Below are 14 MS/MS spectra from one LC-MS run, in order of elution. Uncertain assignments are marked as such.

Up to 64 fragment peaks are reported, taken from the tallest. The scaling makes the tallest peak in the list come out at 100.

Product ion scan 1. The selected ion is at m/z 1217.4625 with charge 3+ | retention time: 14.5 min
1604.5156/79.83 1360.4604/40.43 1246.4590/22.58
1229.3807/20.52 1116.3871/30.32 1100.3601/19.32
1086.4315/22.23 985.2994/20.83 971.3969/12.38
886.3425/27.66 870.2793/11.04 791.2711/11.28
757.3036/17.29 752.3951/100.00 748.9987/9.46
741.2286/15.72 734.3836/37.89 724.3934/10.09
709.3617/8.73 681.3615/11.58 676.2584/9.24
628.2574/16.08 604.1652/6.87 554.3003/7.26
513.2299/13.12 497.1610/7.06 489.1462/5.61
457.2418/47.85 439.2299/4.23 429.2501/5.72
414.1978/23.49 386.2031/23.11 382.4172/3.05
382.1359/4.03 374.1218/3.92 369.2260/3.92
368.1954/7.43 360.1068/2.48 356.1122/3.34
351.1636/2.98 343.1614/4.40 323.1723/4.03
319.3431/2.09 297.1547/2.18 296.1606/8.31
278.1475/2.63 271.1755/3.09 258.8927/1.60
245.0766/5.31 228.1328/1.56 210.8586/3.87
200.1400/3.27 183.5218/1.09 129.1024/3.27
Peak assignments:
ion	m/z
y_4	513.2299
y_5	628.2574
y_6	757.3036
y_7	886.3425
y_9	1116.3871
y_11	1360.4604
y_13	1604.5156
b_2	200.1400
b_3	271.1755
b_4	386.2031
b_5	457.2418
b_6	554.3003
b_8	752.3951
b_4-H2O	368.1954
b_5-H2O	439.2299
b_8-H2O	734.3836
int. DE	245.0766
int. PPT-H2O	278.1475
int. PPT	296.1606
int. DDE	360.1068
int. DEE	374.1218
int. EDH	382.1359
int. DDEE	489.1462
int. EDHD	497.1610
int. PSM[Oxidation]TQD	676.2584
Best match: AKADAPPTPSM[Oxidation]TQDDEEDEDEDEDDEEDHDEL selected as M+2
Probability: 85%
Competing matches: none in contention

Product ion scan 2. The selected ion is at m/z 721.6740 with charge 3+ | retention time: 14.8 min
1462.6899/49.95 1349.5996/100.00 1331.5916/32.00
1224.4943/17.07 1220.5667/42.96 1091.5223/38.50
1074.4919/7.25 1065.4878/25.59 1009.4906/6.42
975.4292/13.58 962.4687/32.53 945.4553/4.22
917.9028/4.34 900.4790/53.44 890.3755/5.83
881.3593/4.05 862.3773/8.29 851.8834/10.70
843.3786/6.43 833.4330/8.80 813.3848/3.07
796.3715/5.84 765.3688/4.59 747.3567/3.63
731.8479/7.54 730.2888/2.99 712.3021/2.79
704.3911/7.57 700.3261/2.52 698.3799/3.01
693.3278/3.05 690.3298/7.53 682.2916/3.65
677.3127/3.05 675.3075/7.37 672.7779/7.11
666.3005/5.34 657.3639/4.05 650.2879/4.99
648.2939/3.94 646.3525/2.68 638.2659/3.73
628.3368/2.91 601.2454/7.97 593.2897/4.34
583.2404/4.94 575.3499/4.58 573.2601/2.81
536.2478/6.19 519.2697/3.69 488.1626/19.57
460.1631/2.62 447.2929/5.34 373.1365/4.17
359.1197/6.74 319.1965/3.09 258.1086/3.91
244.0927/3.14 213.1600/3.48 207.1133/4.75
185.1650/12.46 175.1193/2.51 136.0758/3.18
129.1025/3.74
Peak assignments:
ion	m/z
y_3	319.1965
y_4	447.2929
y_5	575.3499
y_6	704.3911
y_7	833.4330
y_8	962.4687
y_9	1091.5223
y_10	1220.5667
y_11	1349.5996
y_11²⁺	675.3075
y_12	1462.6899
y_12²⁺	731.8479
y_13²⁺	796.3715
y_15²⁺	917.9028
y_16²⁺	975.4292
b_2	213.1600
b_6	700.3261
b_7	813.3848
y_1-H2O	129.1025
y_8-NH3	945.4553
y_9-NH3	1074.4919
y_11-H2O	1331.5916
y_11-H2O²⁺	666.3005
y_14-NH3²⁺	851.8834
b_6-H2O	682.2916
a_2	185.1650
int. DQ	244.0927
int. QE	258.1086
int. DDQ	359.1197
int. DQE	373.1365
int. DDQE	488.1626
Best match: VLDDQEIEEEEEEQKATK selected as M+1
Probability: 99%
Competing matches: none in contention

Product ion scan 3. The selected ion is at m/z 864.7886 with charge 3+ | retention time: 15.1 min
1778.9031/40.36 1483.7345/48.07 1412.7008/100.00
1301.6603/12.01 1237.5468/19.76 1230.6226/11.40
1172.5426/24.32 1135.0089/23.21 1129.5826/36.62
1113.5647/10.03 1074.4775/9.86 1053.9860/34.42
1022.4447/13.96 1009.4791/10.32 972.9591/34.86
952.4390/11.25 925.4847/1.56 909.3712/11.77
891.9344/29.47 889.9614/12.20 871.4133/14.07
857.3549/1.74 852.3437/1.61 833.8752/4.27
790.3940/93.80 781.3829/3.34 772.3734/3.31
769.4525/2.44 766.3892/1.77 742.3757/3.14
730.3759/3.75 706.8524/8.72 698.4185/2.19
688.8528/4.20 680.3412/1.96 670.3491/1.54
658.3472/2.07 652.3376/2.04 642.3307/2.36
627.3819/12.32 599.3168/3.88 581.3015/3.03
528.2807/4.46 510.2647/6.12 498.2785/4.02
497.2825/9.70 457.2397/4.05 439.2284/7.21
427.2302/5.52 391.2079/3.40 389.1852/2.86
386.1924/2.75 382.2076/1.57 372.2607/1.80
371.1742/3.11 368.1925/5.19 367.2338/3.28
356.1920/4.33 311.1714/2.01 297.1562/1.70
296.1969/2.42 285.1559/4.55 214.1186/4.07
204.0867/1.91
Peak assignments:
ion	m/z
y_3	372.2607
y_6	627.3819
y_7	698.4185
y_8	769.4525
y_14	1412.7008
y_14²⁺	706.8524
y_15	1483.7345
y_15²⁺	742.3757
y_18²⁺	889.9614
y_19²⁺	925.4847
b_3	214.1186
b_4	285.1559
b_6	457.2397
b_7	528.2807
b_8	599.3168
b_9	670.3491
b_5-H2O	368.1925
b_6-H2O	439.2284
b_7-H2O	510.2647
b_8-H2O	581.3015
b_9-H2O	652.3376
int. PVV	296.1969
int. AAAP	311.1714
int. APVV	367.2338
Best match: AAAATAAAAAAPVVAPSDNETAAPSAPKK selected as M+2
Probability: 99%
Competing matches: none in contention

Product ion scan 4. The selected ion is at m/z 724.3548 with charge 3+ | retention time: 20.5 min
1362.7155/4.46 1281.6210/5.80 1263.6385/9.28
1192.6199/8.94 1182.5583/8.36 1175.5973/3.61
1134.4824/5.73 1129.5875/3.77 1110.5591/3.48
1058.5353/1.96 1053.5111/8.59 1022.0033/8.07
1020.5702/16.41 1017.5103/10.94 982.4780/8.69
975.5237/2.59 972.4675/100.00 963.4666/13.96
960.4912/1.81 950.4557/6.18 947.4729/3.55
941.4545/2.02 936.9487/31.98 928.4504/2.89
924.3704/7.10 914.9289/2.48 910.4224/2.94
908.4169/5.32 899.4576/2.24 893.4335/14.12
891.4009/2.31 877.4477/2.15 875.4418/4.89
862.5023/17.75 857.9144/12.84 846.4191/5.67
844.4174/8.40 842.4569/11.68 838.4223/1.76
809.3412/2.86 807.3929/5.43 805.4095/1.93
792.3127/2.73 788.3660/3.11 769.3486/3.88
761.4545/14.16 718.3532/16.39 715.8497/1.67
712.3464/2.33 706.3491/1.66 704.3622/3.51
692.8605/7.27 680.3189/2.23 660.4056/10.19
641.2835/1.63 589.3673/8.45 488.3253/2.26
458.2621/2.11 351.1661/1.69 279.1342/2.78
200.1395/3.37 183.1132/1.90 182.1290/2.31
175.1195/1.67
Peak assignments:
ion	m/z
y_1	175.1195
y_4	488.3253
y_5	589.3673
y_6	660.4056
y_7	761.4545
y_8	862.5023
y_10	1020.5702
y_12	1192.6199
y_14	1362.7155
y_16²⁺	807.3929
y_17²⁺	857.9144
y_18²⁺	893.4335
y_19²⁺	936.9487
y_20²⁺	972.4675
y_21²⁺	1022.0033
b_8	809.3412
b_9	908.4169
y_12-NH3	1175.5973
y_20-H2O²⁺	963.4666
b_8-NH3	792.3127
a_2	200.1395
p-H2O³⁺	718.3532
Best match: QVASATNDVAGDGTTTATVLTR, carrying a sodium ion in place of a proton (+21.982 Da) at an undetermined site
Probability: 90%
Competing matches: none in contention

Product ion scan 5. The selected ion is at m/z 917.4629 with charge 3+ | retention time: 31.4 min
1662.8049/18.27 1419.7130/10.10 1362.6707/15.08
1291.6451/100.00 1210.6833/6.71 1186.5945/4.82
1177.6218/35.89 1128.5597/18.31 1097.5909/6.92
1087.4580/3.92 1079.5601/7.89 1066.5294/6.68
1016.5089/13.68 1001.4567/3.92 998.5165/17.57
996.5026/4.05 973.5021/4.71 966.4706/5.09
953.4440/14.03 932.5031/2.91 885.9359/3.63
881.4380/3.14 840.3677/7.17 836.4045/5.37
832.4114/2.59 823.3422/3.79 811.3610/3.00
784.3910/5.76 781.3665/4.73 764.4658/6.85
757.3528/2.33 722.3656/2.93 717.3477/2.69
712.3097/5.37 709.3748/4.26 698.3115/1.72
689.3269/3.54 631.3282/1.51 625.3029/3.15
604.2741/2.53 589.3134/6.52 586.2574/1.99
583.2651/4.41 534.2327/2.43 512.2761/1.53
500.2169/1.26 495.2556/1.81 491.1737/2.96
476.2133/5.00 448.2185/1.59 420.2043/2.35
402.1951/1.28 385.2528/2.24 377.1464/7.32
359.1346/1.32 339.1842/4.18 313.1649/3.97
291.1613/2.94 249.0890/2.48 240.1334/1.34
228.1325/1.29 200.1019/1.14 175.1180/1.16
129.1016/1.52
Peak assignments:
ion	m/z
y_3	291.1613
y_4	420.2043
y_5	583.2651
y_6	712.3097
y_7	840.3677
y_8	953.4440
y_9	1066.5294
y_11	1291.6451
y_12	1419.7130
y_14	1662.8049
y_15²⁺	881.4380
y_18²⁺	1016.5089
y_21²⁺	1186.5945
b_2	249.0890
b_3	377.1464
b_4	476.2133
b_5	604.2741
b_6	717.3477
y_1-H2O	129.1016
y_4-H2O	402.1951
y_7-NH3	823.3422
y_20-NH3²⁺	1128.5597
y_21-H2O²⁺	1177.6218
b_3-H2O	359.1346
b_5-H2O	586.2574
a_4	448.2185
int. AQ	200.1019
int. QV	228.1325
int. PQIIQE	709.3748
Best match: M[Oxidation]TQVQLAQAVNEKPQIIQEYESGK selected as M+2
Probability: 99%
Competing matches: none in contention

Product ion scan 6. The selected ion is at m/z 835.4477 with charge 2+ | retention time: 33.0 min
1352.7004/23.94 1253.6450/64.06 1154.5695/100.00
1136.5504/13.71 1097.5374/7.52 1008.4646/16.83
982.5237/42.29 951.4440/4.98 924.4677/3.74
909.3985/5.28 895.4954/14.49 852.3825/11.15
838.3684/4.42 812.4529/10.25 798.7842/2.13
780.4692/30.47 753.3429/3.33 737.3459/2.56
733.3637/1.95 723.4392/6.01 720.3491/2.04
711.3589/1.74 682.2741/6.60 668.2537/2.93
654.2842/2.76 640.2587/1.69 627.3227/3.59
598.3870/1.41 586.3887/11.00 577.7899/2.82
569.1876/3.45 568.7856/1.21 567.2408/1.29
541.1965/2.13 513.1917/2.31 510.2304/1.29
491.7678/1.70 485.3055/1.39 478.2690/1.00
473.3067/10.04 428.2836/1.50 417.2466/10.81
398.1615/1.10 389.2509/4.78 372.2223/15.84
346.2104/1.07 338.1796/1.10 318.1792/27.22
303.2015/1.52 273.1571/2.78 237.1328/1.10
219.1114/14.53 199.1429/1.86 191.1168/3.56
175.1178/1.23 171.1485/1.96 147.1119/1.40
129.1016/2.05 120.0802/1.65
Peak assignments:
ion	m/z
y_1	147.1119
y_3	303.2015
y_5	473.3067
y_6	586.3887
y_7	723.4392
y_8	780.4692
y_9	895.4954
y_10	982.5237
y_10²⁺	491.7678
y_12	1154.5695
y_12²⁺	577.7899
y_13	1253.6450
y_13²⁺	627.3227
y_14	1352.7004
b_2	219.1114
b_3	318.1792
b_4	417.2466
y_1-H2O	129.1016
y_12-H2O	1136.5504
y_12-H2O²⁺	568.7856
a_2	191.1168
a_4	389.2509
int. VV-CO	171.1485
int. VV	199.1429
int. FVV	346.2104
immonium F	120.0802
Best match: AFVVVGDSN[Deamidated]GHIGLGVK
Probability: 99%
Competing matches: none in contention

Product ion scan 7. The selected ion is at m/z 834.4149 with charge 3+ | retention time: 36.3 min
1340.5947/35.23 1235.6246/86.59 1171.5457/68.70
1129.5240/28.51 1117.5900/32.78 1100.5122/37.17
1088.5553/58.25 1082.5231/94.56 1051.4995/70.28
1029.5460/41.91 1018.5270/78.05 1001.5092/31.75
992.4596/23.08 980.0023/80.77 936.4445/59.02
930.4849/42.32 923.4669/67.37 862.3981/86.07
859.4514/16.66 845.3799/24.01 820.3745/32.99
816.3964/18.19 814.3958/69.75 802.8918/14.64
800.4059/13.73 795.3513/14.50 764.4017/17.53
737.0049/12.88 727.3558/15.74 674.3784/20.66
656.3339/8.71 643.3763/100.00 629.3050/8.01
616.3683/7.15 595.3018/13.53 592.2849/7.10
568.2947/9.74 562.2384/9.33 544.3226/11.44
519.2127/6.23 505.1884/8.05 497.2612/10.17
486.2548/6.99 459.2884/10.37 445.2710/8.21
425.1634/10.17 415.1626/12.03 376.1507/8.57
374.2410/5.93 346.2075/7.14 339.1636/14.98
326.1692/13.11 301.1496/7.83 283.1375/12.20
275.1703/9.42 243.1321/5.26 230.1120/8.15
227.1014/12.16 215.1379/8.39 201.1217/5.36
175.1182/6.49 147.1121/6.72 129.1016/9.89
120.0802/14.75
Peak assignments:
ion	m/z
y_1	147.1121
y_3	275.1703
y_4	346.2075
y_5	459.2884
y_7	674.3784
y_11	1082.5231
b_7	800.4059
b_11	1100.5122
b_12	1171.5457
y_1-H2O	129.1016
y_11-CH4SO	1018.5270
y_12-CH4SO	1117.5900
b_5-NH3	568.2947
immonium F	120.0802
Best match: EKLVDTNGAGDAFVGGFM[Oxidation]SQLAAGK selected as M+2
Probability: 90%
Competing matches: none in contention

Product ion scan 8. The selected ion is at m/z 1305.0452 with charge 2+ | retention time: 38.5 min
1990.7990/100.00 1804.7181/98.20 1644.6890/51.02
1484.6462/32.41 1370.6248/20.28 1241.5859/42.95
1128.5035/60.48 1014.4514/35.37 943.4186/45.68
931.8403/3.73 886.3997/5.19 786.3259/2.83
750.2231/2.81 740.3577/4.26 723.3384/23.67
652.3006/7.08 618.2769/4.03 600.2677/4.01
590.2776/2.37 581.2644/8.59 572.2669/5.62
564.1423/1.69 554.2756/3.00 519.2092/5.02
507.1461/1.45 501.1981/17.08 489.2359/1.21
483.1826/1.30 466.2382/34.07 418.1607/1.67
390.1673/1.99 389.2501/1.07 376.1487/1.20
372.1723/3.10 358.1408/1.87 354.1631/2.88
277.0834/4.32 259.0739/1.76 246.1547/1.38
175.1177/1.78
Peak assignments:
ion	m/z
y_1	175.1177
y_2	246.1547
y_4	466.2382
y_5	581.2644
y_6	652.3006
y_7	723.3384
y_8	886.3997
y_9	943.4186
y_10	1014.4514
y_11	1128.5035
y_12	1241.5859
y_13	1370.6248
y_15	1644.6890
y_16	1804.7181
y_17	1990.7990
b_3	372.1723
b_4	519.2092
b_5	618.2769
b_3-H2O	354.1631
b_4-H2O	501.1981
b_5-CH4SO	554.2756
b_5-H2O	600.2677
b_6-CH4SO	740.3577
a_5	590.2776
int. EM[Oxidation]-H2O	259.0739
int. EM[Oxidation]	277.0834
int. EM[Oxidation]V-H2O	358.1408
int. EM[Oxidation]V	376.1487
int. LEM[Oxidation]	390.1673
int. LEM[Oxidation]V	489.2359
int. WC[Carbamidomethyl]C[Carbamidomethyl]	507.1461
Best match: ELEM[Oxidation]VWC[Carbamidomethyl]C[Carbamidomethyl]NELNAGYAADGYAR selected as M+1
Probability: 99%
Competing matches: none in contention

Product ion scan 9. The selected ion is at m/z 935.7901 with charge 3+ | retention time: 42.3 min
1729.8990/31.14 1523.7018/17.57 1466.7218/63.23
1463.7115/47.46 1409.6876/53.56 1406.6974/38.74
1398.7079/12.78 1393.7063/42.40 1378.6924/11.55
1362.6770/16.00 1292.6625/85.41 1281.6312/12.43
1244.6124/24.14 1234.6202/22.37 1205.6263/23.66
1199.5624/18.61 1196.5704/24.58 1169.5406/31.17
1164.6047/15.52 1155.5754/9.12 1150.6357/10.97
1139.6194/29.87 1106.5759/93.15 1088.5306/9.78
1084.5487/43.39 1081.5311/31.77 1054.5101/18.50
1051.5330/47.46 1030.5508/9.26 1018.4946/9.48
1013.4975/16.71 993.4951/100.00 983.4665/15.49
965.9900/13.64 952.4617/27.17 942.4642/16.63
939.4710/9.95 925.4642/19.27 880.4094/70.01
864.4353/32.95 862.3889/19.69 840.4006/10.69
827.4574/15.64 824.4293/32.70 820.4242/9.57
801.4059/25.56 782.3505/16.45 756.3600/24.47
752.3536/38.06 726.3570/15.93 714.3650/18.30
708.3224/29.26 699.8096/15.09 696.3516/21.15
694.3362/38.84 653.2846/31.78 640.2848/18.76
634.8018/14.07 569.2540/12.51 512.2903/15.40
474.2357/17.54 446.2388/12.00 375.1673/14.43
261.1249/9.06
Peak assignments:
ion	m/z
y_5	653.2846
y_6	752.3536
y_7	880.4094
y_8	993.4951
y_9	1106.5759
y_10	1205.6263
y_11	1292.6625
y_12	1393.7063
b_7	820.4242
b_8	983.4665
b_9	1054.5101
b_10	1169.5406
y_7-H2O	862.3889
b_18-NH3²⁺	1018.4946
Best match: KEQVFSTYADNQTSVLIQVYEGER selected as M+1
Probability: 55%
Competing matches: KEQVFSTYADN[Deamidated]QTSVLIQVYEGER, 25%; KEQVFSTYADNQ[Deamidated]TSVLIQVYEGER, 10%
The 1 Da shift has two readings: isotope or deamidation.

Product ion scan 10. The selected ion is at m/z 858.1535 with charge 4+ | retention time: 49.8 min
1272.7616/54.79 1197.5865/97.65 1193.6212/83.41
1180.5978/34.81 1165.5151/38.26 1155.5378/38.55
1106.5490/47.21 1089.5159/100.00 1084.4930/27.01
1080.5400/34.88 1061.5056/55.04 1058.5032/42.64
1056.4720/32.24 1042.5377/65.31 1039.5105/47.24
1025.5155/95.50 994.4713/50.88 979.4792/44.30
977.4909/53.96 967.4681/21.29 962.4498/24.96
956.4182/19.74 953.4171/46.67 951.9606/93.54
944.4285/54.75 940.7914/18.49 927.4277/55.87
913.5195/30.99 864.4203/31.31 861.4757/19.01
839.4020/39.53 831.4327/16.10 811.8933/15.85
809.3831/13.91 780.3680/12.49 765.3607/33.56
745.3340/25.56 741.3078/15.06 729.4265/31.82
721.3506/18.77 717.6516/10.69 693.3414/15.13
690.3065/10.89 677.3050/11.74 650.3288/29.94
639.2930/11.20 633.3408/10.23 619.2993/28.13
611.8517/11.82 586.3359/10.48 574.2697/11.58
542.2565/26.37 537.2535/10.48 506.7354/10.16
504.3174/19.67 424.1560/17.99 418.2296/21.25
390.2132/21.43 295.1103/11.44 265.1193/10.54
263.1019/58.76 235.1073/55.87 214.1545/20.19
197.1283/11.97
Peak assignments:
ion	m/z
y_3	390.2132
y_4	537.2535
y_5	650.3288
y_6	765.3607
y_7	864.4203
y_9	1106.5490
y_16²⁺	951.9606
b_2	263.1019
y_5-CH4SO	586.3359
y_9-NH3	1089.5159
b_20-H2O²⁺	1084.4930
a_2	235.1073
int. NN[Deamidated]GH	424.1560
Best match: DFVPSPTFNN[Deamidated]GHPDPNLTYAHELVDIM[Oxidation]WGK selected as M+1
Probability: 35%
Competing matches: DFVPSPTFNNGHPDPN[Deamidated]LTYAHELVDIM[Oxidation]WGK selected as M+1, 30%; DFVPSPTFNNGHPDPNLTYAHELVDIM[Oxidation]WGK selected as M+2, 15%; DFVPSPTFN[Deamidated]NGHPDPNLTYAHELVDIM[Oxidation]WGK selected as M+1, 5%
The 1 Da shift has two readings: isotope or deamidation.

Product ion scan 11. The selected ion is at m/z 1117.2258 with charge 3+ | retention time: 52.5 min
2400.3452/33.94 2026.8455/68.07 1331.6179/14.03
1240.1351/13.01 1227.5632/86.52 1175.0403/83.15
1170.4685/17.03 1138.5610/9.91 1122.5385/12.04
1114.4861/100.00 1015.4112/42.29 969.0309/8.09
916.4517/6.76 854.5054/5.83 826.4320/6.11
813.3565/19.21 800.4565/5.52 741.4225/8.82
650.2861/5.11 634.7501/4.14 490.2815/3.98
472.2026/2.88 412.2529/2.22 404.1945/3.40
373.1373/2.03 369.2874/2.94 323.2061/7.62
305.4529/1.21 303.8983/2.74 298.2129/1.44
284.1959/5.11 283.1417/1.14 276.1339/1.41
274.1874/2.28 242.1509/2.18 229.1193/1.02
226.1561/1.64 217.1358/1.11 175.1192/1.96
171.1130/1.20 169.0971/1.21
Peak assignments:
ion	m/z
y_1	175.1192
y_5	650.2861
y_6	813.3565
y_8	1015.4112
y_9	1114.4861
y_10	1227.5632
y_17	2026.8455
y_20²⁺	1175.0403
b_2	171.1130
b_3	284.1959
b_7	800.4565
int. PK	226.1561
int. IQ	242.1509
int. QF	276.1339
int. PPK	323.2061
int. QFQ	404.1945
int. GLIQ	412.2529
Best match: IGLIQFQISPPKPDMENNVIVSDYTQMDR selected as M+1
Probability: 90%
Competing matches: none in contention

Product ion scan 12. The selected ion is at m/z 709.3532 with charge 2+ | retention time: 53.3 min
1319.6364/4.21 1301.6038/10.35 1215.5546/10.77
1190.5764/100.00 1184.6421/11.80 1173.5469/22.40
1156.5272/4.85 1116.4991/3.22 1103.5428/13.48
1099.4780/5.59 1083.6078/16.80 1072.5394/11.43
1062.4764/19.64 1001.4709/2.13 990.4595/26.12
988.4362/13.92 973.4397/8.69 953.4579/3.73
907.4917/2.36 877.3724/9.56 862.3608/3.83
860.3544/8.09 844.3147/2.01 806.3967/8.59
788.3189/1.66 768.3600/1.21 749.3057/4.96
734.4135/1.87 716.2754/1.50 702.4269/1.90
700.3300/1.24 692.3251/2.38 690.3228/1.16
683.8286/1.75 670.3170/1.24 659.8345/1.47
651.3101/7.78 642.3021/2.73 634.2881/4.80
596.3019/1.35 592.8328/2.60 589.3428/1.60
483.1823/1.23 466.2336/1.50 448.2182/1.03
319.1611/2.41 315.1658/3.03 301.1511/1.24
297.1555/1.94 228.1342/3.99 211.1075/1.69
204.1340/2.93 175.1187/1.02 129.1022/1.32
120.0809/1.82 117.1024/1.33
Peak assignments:
ion	m/z
y_2	204.1340
y_6	749.3057
y_7	877.3724
y_8	990.4595
y_9	1103.5428
y_10	1190.5764
y_11²⁺	659.8345
b_2	228.1342
b_3	315.1658
b_7	806.3967
b_8	953.4579
y_1-H2O	129.1022
y_3-NH3	301.1511
y_4-NH3	448.2182
y_7-NH3	860.3544
y_8-NH3	973.4397
y_10-NH3	1173.5469
y_11-NH3	1301.6038
y_11-NH3²⁺	651.3101
b_2-NH3	211.1075
b_3-H2O	297.1555
immonium F	120.0809
Best match: VQSLLQDFFNGK and a sodium ion in place of a proton (+21.982 Da), position not fixed by the fragments
Probability: 90%
Competing matches: none in contention

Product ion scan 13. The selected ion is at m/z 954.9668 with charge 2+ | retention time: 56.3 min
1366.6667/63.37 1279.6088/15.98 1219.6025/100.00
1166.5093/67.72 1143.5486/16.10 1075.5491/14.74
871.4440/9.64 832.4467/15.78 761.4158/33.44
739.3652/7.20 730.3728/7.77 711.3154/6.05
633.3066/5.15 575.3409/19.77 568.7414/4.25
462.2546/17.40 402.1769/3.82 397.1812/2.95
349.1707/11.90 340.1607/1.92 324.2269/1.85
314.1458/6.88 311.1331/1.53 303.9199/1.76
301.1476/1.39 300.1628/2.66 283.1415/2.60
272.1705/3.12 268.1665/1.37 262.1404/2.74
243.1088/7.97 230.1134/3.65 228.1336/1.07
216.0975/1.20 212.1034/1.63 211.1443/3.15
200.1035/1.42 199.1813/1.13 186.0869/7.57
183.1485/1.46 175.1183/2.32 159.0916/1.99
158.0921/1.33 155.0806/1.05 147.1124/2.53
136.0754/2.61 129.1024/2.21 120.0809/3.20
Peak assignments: none
Best match: no reliable match

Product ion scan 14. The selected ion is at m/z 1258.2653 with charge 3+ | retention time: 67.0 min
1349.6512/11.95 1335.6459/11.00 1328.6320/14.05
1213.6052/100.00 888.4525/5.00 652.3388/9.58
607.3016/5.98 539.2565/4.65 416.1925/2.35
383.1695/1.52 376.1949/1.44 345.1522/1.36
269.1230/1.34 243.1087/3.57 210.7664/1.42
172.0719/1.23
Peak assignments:
ion	m/z
y_3	376.1949
y_4	539.2565
y_5	652.3388
y_10	1213.6052
y_10²⁺	607.3016
y_11	1328.6320
b_2	172.0719
b_3	243.1087
Best match: GNAAFSAGNFEEAIEFFTQAIDIDPNNHVLYSNR selected as M+1
Probability: 50%
Competing matches: GNAAFSAGN[Deamidated]FEEAIEFFTQAIDIDPNNHVLYSNR, 5%
The 1 Da shift has two readings: isotope or deamidation.

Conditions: The sample under study is from Polytomella sp. SAG 198.80. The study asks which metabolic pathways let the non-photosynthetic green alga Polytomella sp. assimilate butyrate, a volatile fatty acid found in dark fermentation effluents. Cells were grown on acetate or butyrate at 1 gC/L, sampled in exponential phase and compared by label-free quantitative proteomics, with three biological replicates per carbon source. Total cell proteins stacked in 12% SDS-PAGE, in-gel trypsin digestion; nanoLC-MS/MS on Ultimate 3000 RSLCnano with C18 column (80 min gradient) and Q Exactive HF; label-free MS1 quantification. The sample: strain: SAG 198.80; material: cells; medium: HAP medium with acetate (1 gC/L); time: exponential growth phase. The proteins underwent trypsin digestion. Run on Q Exactive HF.